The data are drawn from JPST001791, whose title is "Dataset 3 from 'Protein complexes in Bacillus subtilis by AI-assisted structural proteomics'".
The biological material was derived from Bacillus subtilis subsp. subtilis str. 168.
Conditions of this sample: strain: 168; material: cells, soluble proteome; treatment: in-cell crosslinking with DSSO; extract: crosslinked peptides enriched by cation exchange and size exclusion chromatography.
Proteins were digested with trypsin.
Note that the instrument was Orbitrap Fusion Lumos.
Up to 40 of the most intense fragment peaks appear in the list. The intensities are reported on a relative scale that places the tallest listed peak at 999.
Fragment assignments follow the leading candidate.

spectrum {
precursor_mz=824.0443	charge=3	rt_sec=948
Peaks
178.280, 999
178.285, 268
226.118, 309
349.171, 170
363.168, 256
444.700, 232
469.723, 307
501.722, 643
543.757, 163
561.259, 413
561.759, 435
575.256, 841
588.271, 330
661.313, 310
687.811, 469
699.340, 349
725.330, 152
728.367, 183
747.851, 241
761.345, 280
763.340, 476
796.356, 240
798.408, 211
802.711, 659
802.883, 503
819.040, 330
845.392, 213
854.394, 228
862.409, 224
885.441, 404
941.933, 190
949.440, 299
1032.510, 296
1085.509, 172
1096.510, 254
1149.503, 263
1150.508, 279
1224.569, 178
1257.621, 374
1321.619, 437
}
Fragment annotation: 763.34 [y7], 862.41 [y8], 949.44 [y9], 1096.51 [y10], 1224.57 [y11], 1321.62 [y12], 661.31 [y12++], 941.93 [y16++], 588.27 [b4], 725.33 [b5], 363.17 [b5++], 444.70 [b6++], 501.72 [b7++], 1149.50 [b8], 575.26 [b8++], 687.81 [b10++], 761.35 [b11++], 854.39 [b13++], 699.34 [y7-CH4SO], 798.41 [y8-CH4SO], 885.44 [y9-CH4SO], 1032.51 [y10-CH4SO], 1257.62 [y12-CH4SO], 1085.51 [b8-CH4SO], 802.71 [precursor-CH4SO+++], 226.12 [internal-PQ], 1150.51 [b8 13C]
Suggested sequence: RFM[Oxidation]HHYNFPQFSVGETGPM[Oxidation]R (prob. 0.99)
Elemental formula: C110H156N32O30S2
Intensity explained: 67%
Backbone bonds with an ion: 10 of 19
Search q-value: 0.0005
Species: Bacillus subtilis